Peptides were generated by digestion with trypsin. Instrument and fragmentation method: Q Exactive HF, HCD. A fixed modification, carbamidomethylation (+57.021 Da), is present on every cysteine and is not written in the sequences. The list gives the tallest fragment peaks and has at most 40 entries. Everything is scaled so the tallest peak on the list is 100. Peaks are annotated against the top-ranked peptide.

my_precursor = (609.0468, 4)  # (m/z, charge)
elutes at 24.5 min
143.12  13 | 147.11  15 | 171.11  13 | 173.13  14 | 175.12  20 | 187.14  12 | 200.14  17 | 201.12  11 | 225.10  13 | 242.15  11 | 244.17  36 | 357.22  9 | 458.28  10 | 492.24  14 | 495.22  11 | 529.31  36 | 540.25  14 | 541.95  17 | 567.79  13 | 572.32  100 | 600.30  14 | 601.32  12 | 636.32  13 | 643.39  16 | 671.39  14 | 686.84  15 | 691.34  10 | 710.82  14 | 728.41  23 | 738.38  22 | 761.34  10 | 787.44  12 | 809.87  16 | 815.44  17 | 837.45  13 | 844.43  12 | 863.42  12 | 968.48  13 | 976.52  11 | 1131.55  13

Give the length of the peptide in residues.
It has 21 residues.

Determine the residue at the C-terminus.
Lysine, written K.

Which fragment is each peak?
mz,ion
147.11,y1
173.13,internal-TV-CO
201.12,internal-TV
244.17,y2
357.22,b3
495.22,internal-HVEE
540.25,y13 3+
572.32,b5
601.32,y5
643.39,a6
671.39,b6
710.82,y11 2+
728.41,b7
738.38,y6
761.34,y12 2+
787.44,a8
809.87,y13 2+
815.44,b8
837.45,y7
968.48,y8
1131.55,y9

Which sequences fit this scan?
RTVTNVGSPTCEYMVHVEEPK, probability 0.99

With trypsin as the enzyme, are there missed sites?
1, namely after R1.

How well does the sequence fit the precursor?
m/z (calc) = 609.0439; error = +4.8 ppm.

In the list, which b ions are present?
b3, b5, b6, b7 and b8.